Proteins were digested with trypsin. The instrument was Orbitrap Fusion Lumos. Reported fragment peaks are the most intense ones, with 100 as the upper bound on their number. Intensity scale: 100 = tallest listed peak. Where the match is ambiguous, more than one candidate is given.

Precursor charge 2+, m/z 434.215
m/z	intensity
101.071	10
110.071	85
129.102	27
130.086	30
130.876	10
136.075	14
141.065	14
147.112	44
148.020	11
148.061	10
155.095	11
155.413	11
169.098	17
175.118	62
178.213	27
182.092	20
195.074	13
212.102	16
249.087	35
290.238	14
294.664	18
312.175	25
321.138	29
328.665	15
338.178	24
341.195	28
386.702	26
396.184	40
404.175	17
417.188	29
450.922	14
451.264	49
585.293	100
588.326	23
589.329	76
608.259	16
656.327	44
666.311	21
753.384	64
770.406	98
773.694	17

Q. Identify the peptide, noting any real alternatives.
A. NPAC(cam)LHR, probability 0.98

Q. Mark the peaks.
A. 110.071 is immonium H | 175.118 is y1 | 195.074 is b2-NH3 | 212.102 is b2 | 312.175 is y2 | 328.665 is y5^2+ | 585.293 is y4 | 656.327 is y5 | 753.384 is y6

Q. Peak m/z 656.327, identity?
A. The identity of the m/z 656.327 peak is y5: the last 5 residues (ACLHR), charge 1+.